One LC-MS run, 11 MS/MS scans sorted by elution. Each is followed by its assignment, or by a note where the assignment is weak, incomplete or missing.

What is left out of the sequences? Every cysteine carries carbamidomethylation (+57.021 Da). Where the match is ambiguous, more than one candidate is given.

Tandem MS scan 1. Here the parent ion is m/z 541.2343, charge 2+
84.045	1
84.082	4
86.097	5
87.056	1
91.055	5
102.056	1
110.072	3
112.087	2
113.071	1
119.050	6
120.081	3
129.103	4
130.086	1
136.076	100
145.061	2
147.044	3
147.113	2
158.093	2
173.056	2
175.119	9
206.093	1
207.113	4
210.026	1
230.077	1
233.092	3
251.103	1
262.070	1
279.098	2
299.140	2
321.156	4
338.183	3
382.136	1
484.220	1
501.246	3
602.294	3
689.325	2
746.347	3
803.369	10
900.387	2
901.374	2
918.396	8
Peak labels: [(147.113, "y1+ +K"), (803.369, "y6+"), (918.396, "y7+ +D"), (279.098, "b2+ +YD"), (129.103, "y1-H2O+"), (130.086, "y1-NH3+"), (900.387, "y7-H2O+"), (901.374, "y7-NH3+"), (251.103, "a2+"), (382.136, "int. DHE"), (84.045, "E-H2O immonium"), (84.082, "K-NH3 immonium"), (102.056, "E immonium"), (110.072, "H immonium"), (120.081, "F immonium"), (136.076, "Y immonium")]
Call: YDHEQFDK
Probability correct: 35%
Alternative assignments: none

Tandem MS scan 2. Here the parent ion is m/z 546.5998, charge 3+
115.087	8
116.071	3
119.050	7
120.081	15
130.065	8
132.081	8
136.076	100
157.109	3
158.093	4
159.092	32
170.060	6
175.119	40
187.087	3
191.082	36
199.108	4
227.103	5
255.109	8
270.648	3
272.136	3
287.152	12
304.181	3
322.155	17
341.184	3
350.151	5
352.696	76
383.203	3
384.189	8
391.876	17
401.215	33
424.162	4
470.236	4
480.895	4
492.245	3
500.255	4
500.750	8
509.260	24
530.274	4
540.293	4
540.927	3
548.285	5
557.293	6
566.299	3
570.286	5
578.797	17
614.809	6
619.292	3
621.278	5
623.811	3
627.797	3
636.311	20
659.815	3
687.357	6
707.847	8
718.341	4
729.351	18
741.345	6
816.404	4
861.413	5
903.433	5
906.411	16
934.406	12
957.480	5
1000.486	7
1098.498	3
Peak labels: [(175.119, "y1+ +R"), (401.215, "y3+ +PE"), (352.696, "y5++ +FR"), (509.260, "y8++ +PSE"), (391.876, "y9+++ +R"), (492.245, "y11+++ +WD"), (350.151, "b2+ +YW"), (621.278, "b4+ +DR"), (934.406, "b7+ +PSE"), (619.292, "b9++ +FR"), (157.109, "y1-H2O+"), (158.093, "y1-NH3+"), (383.203, "y3-H2O+"), (384.189, "y3-NH3+"), (540.293, "y4-NH3+"), (270.648, "y4-NH3++"), (687.357, "y5-NH3+"), (816.404, "y6-NH3+"), (903.433, "y7-NH3+"), (1000.486, "y8-NH3+"), (500.255, "y8-H2O++"), (500.750, "y8-NH3++"), (578.797, "y9-NH3++"), (636.311, "y10-NH3++"), (729.351, "y11-NH3++"), (322.155, "a2+"), (906.411, "a7+"), (540.927, "precursor-NH3+++"), (199.108, "int. PE-CO"), (227.103, "int. PE"), (272.136, "int. DR"), (470.236, "int. RPSE"), (530.274, "int. EFRP"), (120.081, "F immonium"), (136.076, "Y immonium"), (159.092, "W immonium")]
Call: YWDRPSEFRPER
Probability correct: 99%
Alternative assignments: none
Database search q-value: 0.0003

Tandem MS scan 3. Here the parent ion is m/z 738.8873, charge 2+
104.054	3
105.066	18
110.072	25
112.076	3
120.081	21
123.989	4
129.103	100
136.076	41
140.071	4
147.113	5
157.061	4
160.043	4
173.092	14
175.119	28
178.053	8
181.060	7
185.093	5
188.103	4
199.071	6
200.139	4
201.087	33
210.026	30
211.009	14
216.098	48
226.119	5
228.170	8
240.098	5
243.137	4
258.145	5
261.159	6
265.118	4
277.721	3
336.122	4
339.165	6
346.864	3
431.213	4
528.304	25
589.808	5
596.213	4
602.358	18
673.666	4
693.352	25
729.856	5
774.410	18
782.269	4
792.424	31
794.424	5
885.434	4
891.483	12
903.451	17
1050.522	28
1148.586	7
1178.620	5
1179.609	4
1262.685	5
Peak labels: [(175.119, "y1+ +R"), (693.352, "y7+"), (792.424, "y8+ +V"), (891.483, "y9+ +V"), (1148.586, "y11+ +EQ"), (216.098, "b2+ +SQ"), (774.410, "y8-H2O+"), (199.071, "b2-NH3+"), (188.103, "a2+")]
Call: SQIEQVVGSSTSVR
Probability correct: 85%
Alternative assignments: none
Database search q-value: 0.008

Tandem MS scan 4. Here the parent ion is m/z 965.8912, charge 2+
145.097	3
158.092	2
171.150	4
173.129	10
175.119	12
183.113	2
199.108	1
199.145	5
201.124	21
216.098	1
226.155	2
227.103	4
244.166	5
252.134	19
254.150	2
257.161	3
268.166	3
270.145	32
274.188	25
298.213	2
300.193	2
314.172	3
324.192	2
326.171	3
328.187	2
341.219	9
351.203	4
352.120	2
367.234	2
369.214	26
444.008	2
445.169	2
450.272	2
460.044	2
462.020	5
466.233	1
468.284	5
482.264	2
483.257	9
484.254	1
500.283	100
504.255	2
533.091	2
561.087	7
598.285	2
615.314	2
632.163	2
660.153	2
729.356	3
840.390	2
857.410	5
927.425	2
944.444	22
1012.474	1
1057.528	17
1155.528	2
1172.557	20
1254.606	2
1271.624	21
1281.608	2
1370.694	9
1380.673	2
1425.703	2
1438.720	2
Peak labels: no ion series assigned
Call: not identified

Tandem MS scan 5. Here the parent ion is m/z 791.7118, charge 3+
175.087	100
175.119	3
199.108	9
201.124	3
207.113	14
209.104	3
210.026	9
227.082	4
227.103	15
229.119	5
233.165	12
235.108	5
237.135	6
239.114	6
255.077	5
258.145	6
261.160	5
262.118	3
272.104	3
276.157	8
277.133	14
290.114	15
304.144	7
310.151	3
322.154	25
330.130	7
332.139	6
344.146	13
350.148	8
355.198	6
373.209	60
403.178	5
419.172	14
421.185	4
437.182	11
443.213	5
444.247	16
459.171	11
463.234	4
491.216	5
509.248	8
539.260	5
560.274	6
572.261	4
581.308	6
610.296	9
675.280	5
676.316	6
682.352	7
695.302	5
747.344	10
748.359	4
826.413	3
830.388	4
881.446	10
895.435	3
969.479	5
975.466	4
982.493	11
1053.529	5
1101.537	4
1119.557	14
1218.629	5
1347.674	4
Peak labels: [(276.157, "y2+ +EK"), (373.209, "y3+ +P"), (444.247, "y4+ +A"), (975.466, "y9+"), (261.160, "b2+ +FL"), (258.145, "y2-H2O+"), (355.198, "y3-H2O+"), (233.165, "a2+")]
Call: FLFMANGIM[Oxidation]RNSELSSDAPEK
Probability correct: 65%
Alternative assignments: FLFM[Oxidation]ANGIMRNSELSSDAPEK, 25%

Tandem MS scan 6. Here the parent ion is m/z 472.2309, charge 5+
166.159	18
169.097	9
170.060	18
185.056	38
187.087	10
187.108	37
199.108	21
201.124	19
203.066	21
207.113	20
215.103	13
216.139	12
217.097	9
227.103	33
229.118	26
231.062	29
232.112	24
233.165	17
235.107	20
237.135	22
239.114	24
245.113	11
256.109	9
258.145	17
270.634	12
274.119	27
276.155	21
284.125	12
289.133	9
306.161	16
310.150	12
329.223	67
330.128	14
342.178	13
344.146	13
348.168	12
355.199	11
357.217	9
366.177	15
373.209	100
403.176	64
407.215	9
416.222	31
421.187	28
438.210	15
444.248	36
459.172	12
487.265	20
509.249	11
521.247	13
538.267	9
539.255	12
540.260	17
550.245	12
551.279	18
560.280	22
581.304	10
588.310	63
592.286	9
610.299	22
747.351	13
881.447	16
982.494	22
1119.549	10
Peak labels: [(276.155, "y2+ +EK"), (373.209, "y3+ +P"), (187.108, "y3++"), (444.248, "y4+ +A"), (581.304, "y5+ +H"), (881.447, "y8+ +AQT"), (982.494, "y9+ +T"), (1119.549, "y10+ +H"), (560.280, "y10++"), (235.107, "b2+ +FS"), (421.187, "b3+ +W"), (258.145, "y2-H2O+"), (355.199, "y3-H2O+"), (551.279, "y10-H2O++"), (217.097, "b2-H2O+"), (403.176, "b3-H2O+"), (550.245, "b4-H2O+"), (207.113, "a2+"), (310.150, "int. HTA"), (330.128, "int. DDV"), (344.146, "int. IDD"), (348.168, "int. EVH-H2O"), (366.177, "int. EVH"), (438.210, "int. HTAQ"), (459.172, "int. DDVE")]
Call: FSWFIDDVEVHTAQTHAPEK
Probability correct: 90%
Alternative assignments: none
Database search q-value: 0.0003

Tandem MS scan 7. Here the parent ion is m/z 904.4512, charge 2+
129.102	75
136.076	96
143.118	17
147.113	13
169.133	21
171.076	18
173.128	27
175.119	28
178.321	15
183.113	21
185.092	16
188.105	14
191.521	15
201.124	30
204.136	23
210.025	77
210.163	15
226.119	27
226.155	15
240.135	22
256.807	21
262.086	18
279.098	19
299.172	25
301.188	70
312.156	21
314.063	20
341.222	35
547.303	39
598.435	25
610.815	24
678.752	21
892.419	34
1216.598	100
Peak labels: [(175.119, "y1+ +R"), (547.303, "y4+ +QIM"), (892.419, "y7+ +TED"), (1216.598, "y10+ +PQV"), (201.124, "b2+ +LS"), (183.113, "b2-H2O+"), (173.128, "a2+"), (136.076, "Y immonium")]
Call: LSIYDPQVTEDQIMR
Probability correct: 85%
Alternative assignments: none
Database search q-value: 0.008

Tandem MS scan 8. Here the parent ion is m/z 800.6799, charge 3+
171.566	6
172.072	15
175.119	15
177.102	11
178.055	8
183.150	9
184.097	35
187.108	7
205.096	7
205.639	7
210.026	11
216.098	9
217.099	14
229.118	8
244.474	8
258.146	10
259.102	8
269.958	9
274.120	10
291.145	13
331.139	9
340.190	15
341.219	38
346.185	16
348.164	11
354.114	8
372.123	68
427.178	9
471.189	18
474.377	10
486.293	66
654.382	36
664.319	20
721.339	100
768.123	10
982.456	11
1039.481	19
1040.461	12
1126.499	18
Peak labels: no ion series assigned
Call: none found
Part of the spectrum fits: GGGFGGGSSFGGGSGFSGGGFGGGGFGGGR (3+, m/z 800.35): b3+ 172.072, y1+ 175.119, y4+ 346.185, y8+ 664.319, y9+ 721.339, y14+ 1126.499

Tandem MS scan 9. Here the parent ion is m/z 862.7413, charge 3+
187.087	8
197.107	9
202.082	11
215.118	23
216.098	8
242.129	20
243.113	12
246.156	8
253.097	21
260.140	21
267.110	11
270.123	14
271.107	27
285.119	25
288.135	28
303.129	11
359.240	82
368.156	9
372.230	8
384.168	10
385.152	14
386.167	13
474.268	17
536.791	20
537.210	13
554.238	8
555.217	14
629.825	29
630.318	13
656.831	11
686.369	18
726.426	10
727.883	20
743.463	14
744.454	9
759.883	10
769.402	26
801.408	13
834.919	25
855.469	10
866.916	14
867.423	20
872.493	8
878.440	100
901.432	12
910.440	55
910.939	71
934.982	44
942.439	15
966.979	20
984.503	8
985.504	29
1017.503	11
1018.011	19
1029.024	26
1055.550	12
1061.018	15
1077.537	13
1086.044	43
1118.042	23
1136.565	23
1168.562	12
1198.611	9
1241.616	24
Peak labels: [(246.156, "y2+ +AR"), (359.240, "y3+ +I"), (474.268, "y4+ +D"), (372.230, "y6++ +IR"), (872.493, "y7+ +E"), (536.791, "y9++ +AE"), (629.825, "y11++ +GE"), (686.369, "y12++ +L"), (759.883, "y13++ +M[Oxidation]"), (942.439, "y16++ +SM[Oxidation]M"), (288.135, "b2+ +WT"), (726.426, "y6-NH3+"), (855.469, "y7-NH3+"), (984.503, "y8-NH3+"), (1055.550, "y9-NH3+"), (1241.616, "y11-NH3+"), (727.883, "y13-CH4SO++"), (910.440, "y16-CH4SO++"), (270.123, "b2-H2O+"), (384.168, "b3-H2O+"), (385.152, "b3-NH3+"), (260.140, "a2+"), (285.119, "int. TNS-H2O"), (303.129, "int. TNS"), (910.939, "y16-CH4SO++ iso1")]
Call: WTNSTISM[Oxidation]MM[Oxidation]LGEAEEIRDIAR
Probability correct: 55%
Alternative assignments: WTNSTISMM[Oxidation]M[Oxidation]LGEAEEIRDIAR, 35%; WTNSTISM[Oxidation]M[Oxidation]MLGEAEEIRDIAR, 5%

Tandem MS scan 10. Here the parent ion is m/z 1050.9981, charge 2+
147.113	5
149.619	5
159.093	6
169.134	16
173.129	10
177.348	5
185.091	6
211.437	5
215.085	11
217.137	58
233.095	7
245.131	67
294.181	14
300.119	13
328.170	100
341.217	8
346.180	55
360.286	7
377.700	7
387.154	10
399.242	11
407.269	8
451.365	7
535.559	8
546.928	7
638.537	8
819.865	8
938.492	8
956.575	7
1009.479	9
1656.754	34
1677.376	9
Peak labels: [(147.113, "y1+ +K"), (294.181, "y2+ +F"), (407.269, "y3+ +L"), (1656.754, "y16+"), (245.131, "b2+ +LM"), (346.180, "b3+ +T"), (328.170, "b3-H2O+"), (217.137, "a2+"), (185.091, "int. PS"), (215.085, "int. MT-H2O"), (233.095, "int. MT"), (300.119, "int. PSD"), (387.154, "int. PSDS"), (159.093, "W immonium")]
Call: LMTVPSDSSSSASSGNWLFK
Probability correct: 90%
Alternative assignments: none
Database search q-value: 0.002

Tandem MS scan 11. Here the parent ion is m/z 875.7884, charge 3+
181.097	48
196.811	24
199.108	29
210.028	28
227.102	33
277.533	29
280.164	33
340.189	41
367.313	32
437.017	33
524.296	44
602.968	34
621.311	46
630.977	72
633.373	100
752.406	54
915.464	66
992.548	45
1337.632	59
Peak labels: [(633.373, "y5+"), (752.406, "b7+"), (915.464, "b8+ +Y"), (1337.632, "b12+"), (621.311, "b6-H2O+"), (340.189, "int. PEL")]
Call: HGPLFSLYFGSMPTVVASTPELFK
Probability correct: 60%
Alternative assignments: none

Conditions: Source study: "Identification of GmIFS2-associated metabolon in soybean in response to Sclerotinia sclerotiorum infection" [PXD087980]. Organism(s): Glycine max. The sample: strain: Williams 82; material: stem; genotype: GmIFS2-YFP transgenic; treatment: Sclerotinia sclerotiorum infection; extract: anti-GFP co-immunoprecipitation. The proteins were cleaved with trypsin. Recorded on Q Exactive.